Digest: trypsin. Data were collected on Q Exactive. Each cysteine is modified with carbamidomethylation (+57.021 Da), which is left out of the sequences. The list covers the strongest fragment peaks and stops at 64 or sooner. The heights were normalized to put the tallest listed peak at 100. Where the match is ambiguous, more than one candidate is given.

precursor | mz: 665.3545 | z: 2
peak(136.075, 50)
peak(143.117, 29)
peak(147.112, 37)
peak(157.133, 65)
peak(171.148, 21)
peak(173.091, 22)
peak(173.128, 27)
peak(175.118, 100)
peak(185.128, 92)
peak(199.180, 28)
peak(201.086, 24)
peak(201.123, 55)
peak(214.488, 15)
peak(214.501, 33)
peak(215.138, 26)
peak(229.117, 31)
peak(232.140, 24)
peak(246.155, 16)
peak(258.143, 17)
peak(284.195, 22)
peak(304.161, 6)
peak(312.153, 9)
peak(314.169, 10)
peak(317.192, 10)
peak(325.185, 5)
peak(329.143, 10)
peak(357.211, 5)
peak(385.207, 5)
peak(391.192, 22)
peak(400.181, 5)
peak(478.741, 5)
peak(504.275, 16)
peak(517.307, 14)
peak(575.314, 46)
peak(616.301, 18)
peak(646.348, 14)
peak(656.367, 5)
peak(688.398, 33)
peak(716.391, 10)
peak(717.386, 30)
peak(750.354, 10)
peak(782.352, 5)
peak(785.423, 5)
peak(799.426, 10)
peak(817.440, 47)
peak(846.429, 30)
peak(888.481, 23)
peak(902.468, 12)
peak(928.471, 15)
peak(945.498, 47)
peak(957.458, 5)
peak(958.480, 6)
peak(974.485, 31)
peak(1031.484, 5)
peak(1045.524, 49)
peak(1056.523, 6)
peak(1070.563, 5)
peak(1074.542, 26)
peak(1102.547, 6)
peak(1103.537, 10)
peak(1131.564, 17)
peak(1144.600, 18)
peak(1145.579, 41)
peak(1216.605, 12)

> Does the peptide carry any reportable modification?
No.

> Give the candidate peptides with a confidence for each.
1. LAAEQEIAISER, 99%

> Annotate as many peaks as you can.
157.133: a2
173.091: int(AE-CO)
173.128: int(IS-CO)
175.118: y1
185.128: b2
201.086: int(AE)
201.123: int(IS)
304.161: y2
314.169: int(EIA)
329.143: int(AEQ)
357.211: a4
385.207: b4
391.192: y3
400.181: int(AAEQ)
504.275: y4
575.314: y5
688.398: y6
799.426: y7-H2O
817.440: y7
928.471: y8-NH3
945.498: y8
1056.523: y9-H2O
1074.542: y9
1145.579: y10
1216.605: y11

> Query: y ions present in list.
y1, y2, y3, y4, y5, y6, y7, y8, y9, y10 and y11.